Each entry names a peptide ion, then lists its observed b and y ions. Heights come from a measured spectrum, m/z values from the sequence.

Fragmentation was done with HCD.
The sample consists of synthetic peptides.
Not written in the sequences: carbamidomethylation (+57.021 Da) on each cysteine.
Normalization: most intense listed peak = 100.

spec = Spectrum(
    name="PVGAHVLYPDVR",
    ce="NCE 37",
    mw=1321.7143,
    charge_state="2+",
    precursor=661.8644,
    mzs=[175.119,197.128,254.150,274.187,325.187,462.246,486.267,499.775,561.314,563.804,649.330,674.398,762.414,837.462,861.483,998.542,1069.579,1126.600,1225.669],
    intensities=[16,6,16,100,6,22,8,4,10,2,13,6,28,4,25,11,2,11,2],
    label=["y1","b2","b3","y2","b4","b5","y4","y8²⁺","b6","y10²⁺","y5","b7","y6","b8","y7","y8","y9","y10","y11"]
)

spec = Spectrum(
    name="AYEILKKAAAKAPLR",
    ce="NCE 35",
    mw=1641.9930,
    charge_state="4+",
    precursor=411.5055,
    mzs=[175.119,193.132,228.650,235.108,288.203,292.698,351.901,363.735,364.150,385.256,389.596,399.253,427.291,456.293,463.301,470.305,477.234,524.659,527.348,583.890,584.388,594.361,640.432,655.425,704.954,726.462,797.499,917.545,925.594,988.583,1053.689],
    intensities=[30,29,5,17,15,8,1,6,6,100,5,12,8,77,34,24,1,12,32,31,46,4,16,21,8,19,32,1,16,1,2],
    label=["y1","y3²⁺","y4²⁺","b2","y2","y5²⁺","y10³⁺","y7²⁺","b3","y3","y11³⁺","y8²⁺","y12³⁺","y4","y9²⁺","y13³⁺","b4","y14³⁺","y10²⁺","y11²⁺","y5","b11²⁺","y12²⁺","y6","y13²⁺","y7","y8","b8","y9","b9","y10"]
)

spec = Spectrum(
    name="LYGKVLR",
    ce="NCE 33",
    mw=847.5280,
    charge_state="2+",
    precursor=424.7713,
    mzs=[175.119,258.187,277.155,286.698,288.203,368.229,387.271,515.366,561.340,572.388,735.451],
    intensities=[16,2,5,7,6,24,16,8,1,100,39],
    label=["y1","y4²⁺","b2","y5²⁺","y2","y6²⁺","y3","y4","b5","y5","y6"]
)

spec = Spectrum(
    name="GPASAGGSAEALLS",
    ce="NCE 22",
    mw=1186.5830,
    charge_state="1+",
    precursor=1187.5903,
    mzs=[384.188,441.209,498.231,585.263,656.300,747.388,785.342,804.410,856.380,875.447,962.479,969.464,1033.516,1082.548],
    intensities=[2,2,2,4,9,1,22,5,29,3,5,76,1,100],
    label=["b5","b6","b7","b8","b9","y8","b10","y9","b11","y10","y11","b12","y12","b13"]
)

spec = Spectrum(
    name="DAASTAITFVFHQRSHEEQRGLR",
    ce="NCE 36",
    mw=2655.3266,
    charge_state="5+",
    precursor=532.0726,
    mzs=[175.119,187.071,258.108,315.196,379.717,465.911,511.598,556.284,560.621,593.643,634.334,642.666,676.349,698.364,714.043,737.723,766.893,771.405,840.427,963.496],
    intensities=[16,38,8,15,10,4,7,5,15,30,4,44,100,4,25,20,4,5,9,6],
    label=["y1","b2","b3","y5²⁺","y6²⁺","y11³⁺","y12³⁺","y9²⁺","y13³⁺","y14³⁺","y10²⁺","y15³⁺","y16³⁺","y11²⁺","y17³⁺","y18³⁺","y12²⁺","y19³⁺","y13²⁺","y15²⁺"]
)

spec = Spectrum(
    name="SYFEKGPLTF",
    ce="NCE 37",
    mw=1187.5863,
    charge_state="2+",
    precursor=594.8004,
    mzs=[166.086,251.103,267.134,398.171,477.271,527.214,534.292,662.387,712.330,791.430,922.467,938.498],
    intensities=[100,67,76,14,19,5,19,48,14,24,10,38],
    label=["y1","b2","y2","b3","y4","b4","y5","y6","b6","y7","b8","y8"]
)